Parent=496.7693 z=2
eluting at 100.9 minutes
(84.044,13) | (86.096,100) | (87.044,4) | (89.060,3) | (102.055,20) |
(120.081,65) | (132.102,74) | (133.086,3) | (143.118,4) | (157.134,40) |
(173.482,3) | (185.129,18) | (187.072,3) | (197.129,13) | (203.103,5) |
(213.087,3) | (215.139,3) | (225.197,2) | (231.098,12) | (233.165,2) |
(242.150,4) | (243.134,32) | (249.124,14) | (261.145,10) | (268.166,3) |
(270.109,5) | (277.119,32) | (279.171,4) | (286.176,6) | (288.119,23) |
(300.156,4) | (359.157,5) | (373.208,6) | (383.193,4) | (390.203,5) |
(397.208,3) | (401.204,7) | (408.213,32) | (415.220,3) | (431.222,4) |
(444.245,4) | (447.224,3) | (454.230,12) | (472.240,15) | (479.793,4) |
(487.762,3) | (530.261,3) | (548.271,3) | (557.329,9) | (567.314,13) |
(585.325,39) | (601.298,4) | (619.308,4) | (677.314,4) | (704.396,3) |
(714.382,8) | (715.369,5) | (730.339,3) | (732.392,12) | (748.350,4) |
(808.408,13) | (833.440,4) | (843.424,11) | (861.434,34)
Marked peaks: 132.102 -> y1 | 261.145 -> y2 | 408.213 -> y3 | 808.408 -> y7 | 185.129 -> b2 | 286.176 -> b3 | 415.220 -> b4 | 472.240 -> b5 | 585.325 -> b6 | 732.392 -> b7 | 861.434 -> b8 | 243.134 -> y2-H2O | 390.203 -> y3-H2O | 268.166 -> b3-H2O | 397.208 -> b4-H2O | 454.230 -> b5-H2O | 567.314 -> b6-H2O | 714.382 -> b7-H2O | 843.424 -> b8-H2O | 157.134 -> a2 | 444.245 -> a5 | 557.329 -> a6 | 704.396 -> a7 | 833.440 -> a8 | 487.762 -> precursor-H2O++ | 187.072 -> internal-EG | 197.129 -> internal-IT-H2O | 203.103 -> internal-TE-CO | 213.087 -> internal-TE-H2O | 215.139 -> internal-IT | 231.098 -> internal-TE | 249.124 -> internal-FE-CO | 270.109 -> internal-TEG-H2O | 277.119 -> internal-FE | 288.119 -> internal-TEG | 300.156 -> internal-EGI | 401.204 -> internal-ITEG | 447.224 -> internal-EGIF | 84.044 -> immonium E-H2O | 86.096 -> immonium L/I | 102.055 -> immonium E | 120.081 -> immonium F
Peptide call: AITEGIFEL
Estimated confidence: 0.99
Other contenders: n/a
Elemental formula: C46H73N9O15 | Calculated monoisotopic mass: 991.5226 Da | Mass error: +1.4 ppm | Bond coverage: 7 of 8 | Source protein: Intermembrane lipid transfer protein VPS13B (VPS13B, Q7Z7G8) | Residues: 785-793 | Protein's organism: Homo sapiens | Neutral mass: 991.524 Da | Order not fixed by the main ion series: A1-I2

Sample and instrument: Species sampled: Homo sapiens. Recorded for this sample: run type: fraction series; strain: SK-N-MC expressing HLA-A*02:01; material: cells; health: Ewing sarcoma; treatment: interferon gamma; dose: 100 IU/mL; time: 24 h; extract: HLA class I peptides (bb7.2 immunoprecipitation); fraction: 4. The peptides under study were measured in the absence of a protease digestion step. How were the spectra acquired? On Orbitrap Fusion, using HCD.